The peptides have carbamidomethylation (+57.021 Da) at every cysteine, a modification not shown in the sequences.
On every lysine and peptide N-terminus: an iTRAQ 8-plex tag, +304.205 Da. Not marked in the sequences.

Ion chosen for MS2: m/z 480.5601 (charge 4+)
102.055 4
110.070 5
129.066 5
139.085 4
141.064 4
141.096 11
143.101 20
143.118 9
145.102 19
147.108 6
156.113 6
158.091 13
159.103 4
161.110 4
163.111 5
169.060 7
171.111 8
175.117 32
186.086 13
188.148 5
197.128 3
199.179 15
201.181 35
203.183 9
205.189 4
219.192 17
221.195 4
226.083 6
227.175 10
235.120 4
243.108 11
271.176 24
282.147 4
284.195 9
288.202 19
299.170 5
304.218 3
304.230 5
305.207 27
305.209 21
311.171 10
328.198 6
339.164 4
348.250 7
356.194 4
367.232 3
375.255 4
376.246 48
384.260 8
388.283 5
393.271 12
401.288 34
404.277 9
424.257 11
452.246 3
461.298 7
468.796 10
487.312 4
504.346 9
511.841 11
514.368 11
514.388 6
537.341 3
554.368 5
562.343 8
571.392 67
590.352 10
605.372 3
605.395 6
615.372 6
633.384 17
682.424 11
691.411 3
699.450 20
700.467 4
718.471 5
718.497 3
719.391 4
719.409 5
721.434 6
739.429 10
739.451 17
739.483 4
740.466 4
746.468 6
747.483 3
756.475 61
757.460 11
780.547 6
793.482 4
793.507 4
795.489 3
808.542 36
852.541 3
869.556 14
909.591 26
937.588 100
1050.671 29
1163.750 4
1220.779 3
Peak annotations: 175.117 is y1 +R, 288.202 is y2 +L, 401.288 is y3 +L, 514.368 is y4 +L, 571.392 is y5 +G, 699.450 is y6 +Q, 756.475 is y7 +G, 869.556 is y8 +L, 376.246 is b1 +A, 808.542 is b2 +K, 937.588 is b3 +E, 1050.671 is b4 +L, 1163.750 is b5 +L, 1220.779 is b6 +G, 158.091 is y1-NH3, 271.176 is y2-NH3, 384.260 is y3-NH3, 554.368 is y5-NH3, 682.424 is y6-NH3, 739.451 is y7-NH3, 852.541 is y8-NH3, 348.250 is a1, 780.547 is a2, 909.591 is a3, 143.118 is internal LG-CO, 171.111 is internal LG, 186.086 is internal GQ, 199.179 is internal LL-CO, 227.175 is internal LL, 243.108 is internal GQG, 284.195 is internal LLG, 299.170 is internal LGQ, 356.194 is internal LGQG, 102.055 is imm. E, 305.209 is tag ion
Hits:
- AKELLGQGLLLR [0.99]
Modifications: only the fixed ones | Monoisotopic mass: 1918.2189 Da | Matched intensity: 60% | Backbone bonds with an ion: 11 of 11 | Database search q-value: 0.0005 | Protein match: Eukaryotic translation initiation factor 3 subunit C (Eif3c, Q8R1B4) | Taxon: Mus musculus | Observed mass: 1918.211 Da

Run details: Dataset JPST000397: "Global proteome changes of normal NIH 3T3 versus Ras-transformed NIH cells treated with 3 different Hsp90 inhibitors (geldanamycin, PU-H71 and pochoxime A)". Organism of origin: Mus musculus. Recorded for this sample: material: cultured fibroblast cells; time: 24 h treatment; medium: DMEM with 10% fetal bovine serum; mixed in run: normal NIH-3T3 and Ras-transformed NIH-3T3 cells treated with vehicle (DMSO), geldanamycin, PU-H71 or pochoxime A. Peptides were generated by digestion with trypsin. Instrument used: TripleTOF 5600.